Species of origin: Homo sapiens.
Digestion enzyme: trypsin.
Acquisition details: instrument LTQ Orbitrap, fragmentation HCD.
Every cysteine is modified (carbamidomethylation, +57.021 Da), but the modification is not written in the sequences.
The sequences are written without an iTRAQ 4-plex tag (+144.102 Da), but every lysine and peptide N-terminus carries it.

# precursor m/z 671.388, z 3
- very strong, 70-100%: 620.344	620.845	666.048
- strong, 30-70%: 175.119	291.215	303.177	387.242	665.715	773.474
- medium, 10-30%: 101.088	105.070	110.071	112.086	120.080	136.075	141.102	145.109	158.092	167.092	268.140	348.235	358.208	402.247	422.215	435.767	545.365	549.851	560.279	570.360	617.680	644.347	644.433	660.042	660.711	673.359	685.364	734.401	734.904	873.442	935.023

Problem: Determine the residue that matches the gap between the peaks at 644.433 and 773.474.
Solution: The residue matching the gap of 129.041 is glutamate (E), residue mass 129.043.

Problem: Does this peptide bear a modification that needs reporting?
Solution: No.

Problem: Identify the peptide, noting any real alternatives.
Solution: QKVEPLRAELQEGAR, 0.99

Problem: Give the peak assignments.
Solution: 112.086 -> Imm-R-NH3, 145.109 -> tag ion, 158.092 -> y1-NH3, 175.119 -> y1, 303.177 -> y3, 387.242 -> b4^2, 435.767 -> b5^2, 545.365 -> b2, 560.279 -> y5, 570.360 -> b7^2, 620.344 -> y11^2, 620.845 -> y11^2 13C, 644.433 -> b3, 665.715 -> precursor-NH3^3, 666.048 -> precursor-NH3^3 13C, 673.359 -> y6, 734.401 -> y13^2, 734.904 -> y13^2 13C, 773.474 -> b4, 873.442 -> y8